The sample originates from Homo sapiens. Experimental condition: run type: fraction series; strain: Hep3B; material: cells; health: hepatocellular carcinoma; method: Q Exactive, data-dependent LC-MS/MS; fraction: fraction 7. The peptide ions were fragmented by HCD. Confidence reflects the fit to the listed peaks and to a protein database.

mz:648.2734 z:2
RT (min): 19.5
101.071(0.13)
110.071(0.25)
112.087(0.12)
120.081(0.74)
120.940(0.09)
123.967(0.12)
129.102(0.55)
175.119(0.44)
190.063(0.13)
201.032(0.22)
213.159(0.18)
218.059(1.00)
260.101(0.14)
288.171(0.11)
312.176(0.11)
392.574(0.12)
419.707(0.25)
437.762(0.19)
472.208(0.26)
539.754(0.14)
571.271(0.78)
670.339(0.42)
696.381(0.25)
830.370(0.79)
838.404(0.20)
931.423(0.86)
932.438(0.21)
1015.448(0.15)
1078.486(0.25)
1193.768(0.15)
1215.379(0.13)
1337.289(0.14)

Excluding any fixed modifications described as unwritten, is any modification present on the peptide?
Yes, the peptide is modified: carbamidomethylation on C2, carbamidomethylation on C5 and carbamidomethylation on C8.

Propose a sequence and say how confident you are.
1. GC[Carbamidomethyl]FTC[Carbamidomethyl]VVC[Carbamidomethyl]HR (99%)

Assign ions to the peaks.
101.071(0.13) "?"
110.071(0.25) "Imm-H"
112.087(0.12) "Imm-R-NH3"
120.081(0.74) "Imm-F"
120.940(0.09) "?"
123.967(0.12) "?"
129.102(0.55) "?"
175.119(0.44) "y1"
190.063(0.13) "a2"
201.032(0.22) "?"
213.159(0.18) "?"
218.059(1.00) "b2"
260.101(0.14) "?"
288.171(0.11) "?"
312.176(0.11) "y2"
392.574(0.12) "?"
419.707(0.25) "?"
437.762(0.19) "?"
472.208(0.26) "y3"
539.754(0.14) "y8^2"
571.271(0.78) "y4"
670.339(0.42) "y5"
696.381(0.25) "?"
830.370(0.79) "y6"
838.404(0.20) "?"
931.423(0.86) "y7"
932.438(0.21) "?"
1015.448(0.15) "?"
1078.486(0.25) "y8"
1193.768(0.15) "?"
1215.379(0.13) "?"
1337.289(0.14) "?"